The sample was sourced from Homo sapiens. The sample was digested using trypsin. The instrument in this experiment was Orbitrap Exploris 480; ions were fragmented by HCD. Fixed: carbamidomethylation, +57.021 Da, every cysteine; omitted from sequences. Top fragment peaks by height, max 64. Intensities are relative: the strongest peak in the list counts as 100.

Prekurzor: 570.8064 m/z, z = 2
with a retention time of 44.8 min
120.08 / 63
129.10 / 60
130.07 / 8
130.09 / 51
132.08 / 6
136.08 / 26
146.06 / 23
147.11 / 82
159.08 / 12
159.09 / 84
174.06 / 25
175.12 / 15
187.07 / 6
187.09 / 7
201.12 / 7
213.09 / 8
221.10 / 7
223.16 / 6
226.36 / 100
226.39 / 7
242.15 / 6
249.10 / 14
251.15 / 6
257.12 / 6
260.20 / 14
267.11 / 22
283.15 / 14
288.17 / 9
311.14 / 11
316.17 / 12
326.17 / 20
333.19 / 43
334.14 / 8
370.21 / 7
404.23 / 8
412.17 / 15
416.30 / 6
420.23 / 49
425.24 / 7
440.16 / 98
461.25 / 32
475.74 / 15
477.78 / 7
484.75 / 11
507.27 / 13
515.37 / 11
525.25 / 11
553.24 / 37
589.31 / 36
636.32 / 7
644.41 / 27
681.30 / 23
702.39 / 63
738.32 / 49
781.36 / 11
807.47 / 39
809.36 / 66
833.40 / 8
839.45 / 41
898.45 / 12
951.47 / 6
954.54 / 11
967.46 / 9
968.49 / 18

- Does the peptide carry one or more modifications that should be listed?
  No, nothing to report.

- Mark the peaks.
  120.08 = immonium F, 136.08 = immonium Y, 159.08 = a2, 175.12 = y1, 187.07 = b2, 334.14 = b3, 416.30 = y3, 477.78 = y7++, 515.37 = y4, 644.41 = y5, 807.47 = y6, 954.54 = y7

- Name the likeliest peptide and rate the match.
  DAFYEVLKR, probability 99%